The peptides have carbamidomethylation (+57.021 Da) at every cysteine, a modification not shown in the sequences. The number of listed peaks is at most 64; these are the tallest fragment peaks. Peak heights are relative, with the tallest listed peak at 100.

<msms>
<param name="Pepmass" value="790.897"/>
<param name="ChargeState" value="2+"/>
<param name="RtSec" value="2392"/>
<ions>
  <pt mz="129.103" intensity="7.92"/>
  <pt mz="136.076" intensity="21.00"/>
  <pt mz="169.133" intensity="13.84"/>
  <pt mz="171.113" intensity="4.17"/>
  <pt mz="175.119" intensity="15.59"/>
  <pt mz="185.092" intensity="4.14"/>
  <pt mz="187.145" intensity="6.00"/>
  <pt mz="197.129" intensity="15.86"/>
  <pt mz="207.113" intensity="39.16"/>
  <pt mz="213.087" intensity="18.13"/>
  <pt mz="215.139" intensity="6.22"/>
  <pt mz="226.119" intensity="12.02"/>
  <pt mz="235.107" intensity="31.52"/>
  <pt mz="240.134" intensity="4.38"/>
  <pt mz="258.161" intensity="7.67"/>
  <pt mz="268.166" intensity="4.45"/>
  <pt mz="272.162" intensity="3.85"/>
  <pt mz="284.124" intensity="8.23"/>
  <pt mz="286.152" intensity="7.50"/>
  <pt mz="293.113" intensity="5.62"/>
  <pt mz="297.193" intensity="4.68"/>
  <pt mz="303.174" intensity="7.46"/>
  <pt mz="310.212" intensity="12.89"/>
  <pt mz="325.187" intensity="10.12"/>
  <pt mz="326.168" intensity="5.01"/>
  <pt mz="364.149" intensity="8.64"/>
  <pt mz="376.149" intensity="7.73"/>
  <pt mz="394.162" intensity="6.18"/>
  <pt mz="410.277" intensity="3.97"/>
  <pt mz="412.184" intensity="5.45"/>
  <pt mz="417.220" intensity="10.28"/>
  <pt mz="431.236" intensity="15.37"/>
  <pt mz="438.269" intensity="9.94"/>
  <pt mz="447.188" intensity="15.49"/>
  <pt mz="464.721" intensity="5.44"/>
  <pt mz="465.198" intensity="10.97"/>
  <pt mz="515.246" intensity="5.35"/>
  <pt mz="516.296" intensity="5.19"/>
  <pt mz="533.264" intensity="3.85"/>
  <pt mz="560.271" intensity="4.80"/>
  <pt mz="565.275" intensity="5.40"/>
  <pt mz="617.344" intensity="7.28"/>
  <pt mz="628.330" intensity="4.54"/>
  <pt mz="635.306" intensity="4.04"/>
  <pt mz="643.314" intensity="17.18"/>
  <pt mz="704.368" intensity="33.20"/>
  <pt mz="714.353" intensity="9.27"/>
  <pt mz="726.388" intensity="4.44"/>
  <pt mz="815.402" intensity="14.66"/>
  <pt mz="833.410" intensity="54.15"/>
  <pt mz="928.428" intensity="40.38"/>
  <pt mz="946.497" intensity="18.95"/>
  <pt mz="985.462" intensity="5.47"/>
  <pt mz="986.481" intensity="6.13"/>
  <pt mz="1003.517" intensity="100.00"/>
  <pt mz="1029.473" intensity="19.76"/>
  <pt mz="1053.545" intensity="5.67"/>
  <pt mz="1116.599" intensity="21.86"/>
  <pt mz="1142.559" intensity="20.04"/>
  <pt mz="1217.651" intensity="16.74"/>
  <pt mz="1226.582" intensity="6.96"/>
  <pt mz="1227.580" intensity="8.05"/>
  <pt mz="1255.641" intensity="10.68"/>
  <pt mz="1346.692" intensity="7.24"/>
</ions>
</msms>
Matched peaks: 136.076: Y immonium, 171.113: LG internal, 175.119: y1, 187.145: TL-CO internal, 197.129: TL-H2O internal, 207.113: a2, 215.139: TL internal, 235.107: b2, 272.162: TLG internal, 286.152: y2-NH3, 293.113: YE internal, 303.174: y2, 364.149: b3, 376.149: YET-H2O internal, 394.162: YET internal, 417.220: y3, 447.188: b4-H2O, 465.198: b4, 560.271: b5-H2O, 635.306: b6, 704.368: y6, 815.402: y7-H2O, 833.410: y7, 946.497: y8, 986.481: y9-NH3, 1003.517: y9, 1116.599: y10, 1217.651: y11, 1346.692: y12
First choice: AYETLGIESTVNQR, confident
Mods: none
Elemental formula: C67H109N19O25
Monoisotopic mass: 1579.7842 Da
Cleavages seen: 10 of 13
From protein: HTH tetR-type domain-containing protein (FRAAL2521, Q0RMS9)
Observed mass: 1579.779 Da
Residues whose order the peaks leave open: A1-Y2, S9-V11

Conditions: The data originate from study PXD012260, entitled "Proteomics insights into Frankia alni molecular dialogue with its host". The origin of the sample is Frankia alni ACN14a. Conditions of this sample: strain: ACN14a. The digesting enzyme was trypsin. Tandem mass spectra were obtained on Q Exactive.